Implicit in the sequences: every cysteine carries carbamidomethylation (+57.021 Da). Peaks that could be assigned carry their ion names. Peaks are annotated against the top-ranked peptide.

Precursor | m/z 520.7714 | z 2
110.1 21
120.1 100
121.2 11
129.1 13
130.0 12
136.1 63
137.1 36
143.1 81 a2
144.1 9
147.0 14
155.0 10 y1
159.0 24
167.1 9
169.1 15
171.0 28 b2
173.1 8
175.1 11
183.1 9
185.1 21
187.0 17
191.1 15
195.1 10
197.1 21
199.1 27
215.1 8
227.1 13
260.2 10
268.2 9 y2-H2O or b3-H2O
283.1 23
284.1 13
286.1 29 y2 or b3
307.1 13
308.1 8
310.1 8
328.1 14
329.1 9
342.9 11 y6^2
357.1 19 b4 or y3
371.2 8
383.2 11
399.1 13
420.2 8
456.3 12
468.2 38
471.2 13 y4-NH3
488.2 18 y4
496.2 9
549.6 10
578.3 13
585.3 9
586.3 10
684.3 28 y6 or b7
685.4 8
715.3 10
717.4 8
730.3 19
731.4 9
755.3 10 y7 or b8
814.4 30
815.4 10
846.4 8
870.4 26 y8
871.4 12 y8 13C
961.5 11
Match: AVDAPVMAMK[+8.0142]
ID confidence: high, 99%
Modifications: a heavy SILAC label on K10; Share of listed intensity explained: 26%; Bond coverage: 4 of 9; From protein: PMS1 protein homolog 1 (PMS1, P54277); Organism: Homo sapiens

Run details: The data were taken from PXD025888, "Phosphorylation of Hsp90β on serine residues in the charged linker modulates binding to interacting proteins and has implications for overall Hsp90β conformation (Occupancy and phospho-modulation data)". This one is from Homo sapiens. Spectra were acquired on Orbitrap Fusion. Low-resolution MS/MS; allow 0.5 m/z on fragment masses.